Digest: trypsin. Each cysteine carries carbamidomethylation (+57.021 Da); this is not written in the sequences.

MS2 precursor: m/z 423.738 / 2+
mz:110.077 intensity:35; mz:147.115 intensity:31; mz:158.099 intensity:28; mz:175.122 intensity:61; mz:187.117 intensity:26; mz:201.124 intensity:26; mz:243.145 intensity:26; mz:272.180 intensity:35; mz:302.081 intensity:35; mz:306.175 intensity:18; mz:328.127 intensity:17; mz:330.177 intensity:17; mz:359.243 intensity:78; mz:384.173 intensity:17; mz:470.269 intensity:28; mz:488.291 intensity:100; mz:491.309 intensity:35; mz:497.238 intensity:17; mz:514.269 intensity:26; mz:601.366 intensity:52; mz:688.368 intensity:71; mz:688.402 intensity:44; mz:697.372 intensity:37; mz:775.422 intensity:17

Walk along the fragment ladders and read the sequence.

With a charge of 2+, the precursor at m/z 423.738 amounts to 845.461 Da as a neutral molecule.

y ladder, read from the C-terminal end, beginning with water plus a proton (19.018):
y1 175.122: +156.104 = R
y3 359.243: +184.121 = a gap consistent with A + L/I
y4 488.291: +129.048 = E
y5 601.366: +113.075 = L/I
y6 688.402: +87.036 = S
y7 775.422: +87.020 = S
Interval from the last y ion to the full peptide (MH+): 71.05 = A

That gives ASSLE[184.121]R; these steps do not settle the rest. L is written for L/I.

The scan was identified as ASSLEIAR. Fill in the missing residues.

- IA: calculated 184.121, observed 184.121
The whole peptide comes to 845.461 Da, against 845.461 measured.

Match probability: 99%
Fragment ions: 175.122 (y_1), 201.124 (int SL), 359.243 (y_3), 470.269 (y_4-H2O), 488.291 (y_4), 601.366 (y_5), 688.402 (y_6), 775.422 (y_7)